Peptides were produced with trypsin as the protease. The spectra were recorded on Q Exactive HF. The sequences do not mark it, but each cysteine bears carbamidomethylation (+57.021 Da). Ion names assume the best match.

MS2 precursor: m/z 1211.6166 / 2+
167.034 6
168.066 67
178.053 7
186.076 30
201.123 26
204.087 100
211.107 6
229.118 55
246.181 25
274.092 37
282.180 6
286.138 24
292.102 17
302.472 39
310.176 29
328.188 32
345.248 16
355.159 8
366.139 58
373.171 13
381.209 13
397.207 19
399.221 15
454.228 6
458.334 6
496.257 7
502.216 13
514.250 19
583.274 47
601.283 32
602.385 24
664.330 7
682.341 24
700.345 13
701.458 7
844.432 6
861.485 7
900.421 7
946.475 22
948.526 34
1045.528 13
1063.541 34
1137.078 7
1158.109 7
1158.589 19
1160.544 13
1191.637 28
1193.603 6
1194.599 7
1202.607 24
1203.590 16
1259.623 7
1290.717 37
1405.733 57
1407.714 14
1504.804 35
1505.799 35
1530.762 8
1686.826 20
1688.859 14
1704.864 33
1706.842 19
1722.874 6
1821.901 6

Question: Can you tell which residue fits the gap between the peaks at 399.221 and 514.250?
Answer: The spacing comes out at 115.029. That corresponds to aspartate (D), residue mass 115.027.

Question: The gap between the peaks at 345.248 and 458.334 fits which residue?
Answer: Spacing 113.086 -> leucine or isoleucine (L/I), residue mass 113.084.

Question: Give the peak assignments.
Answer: y2 at 246.18, y3 at 345.25, y4 at 458.33, y6 at 602.39, y7 at 701.46, y8 at 861.49, y9 at 948.53, y10 at 1063.54, y11 at 1191.64, y12 at 1290.72, y13 at 1405.73, y14 at 1504.80, y15 at 1722.87, b2 at 229.12, b3 at 328.19, b4 at 399.22, b5 at 514.25, b6 at 601.28, b7 at 700.35, y10-H2O at 1045.53, y15-H2O at 1704.86, y17-NH3++ at 946.48, b2-H2O at 211.11, b3-H2O at 310.18, b4-H2O at 381.21, b6-H2O at 583.27, b7-H2O at 682.34, a2 at 201.12, precursor-H2O++ at 1202.61, int. VAD at 286.14, int. VADS at 373.17, y14 13C at 1505.80

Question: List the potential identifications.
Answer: EVVADSVW(diox)VDVKDSCVGSLVVK
Certainty: 0.90

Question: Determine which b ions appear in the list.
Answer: b2, b3, b4, b5, b6 and b7.

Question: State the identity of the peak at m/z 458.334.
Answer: mz=458.334; ion=y4; description=the last 4 residues (LVVK), charge 1+

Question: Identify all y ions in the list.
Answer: y2, y3, y4, y6, y7, y8, y9, y10, y11, y12, y13, y14 and y15.

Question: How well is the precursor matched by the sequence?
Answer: The mass error is +3.7 ppm, as the calculated m/z is 1211.6121.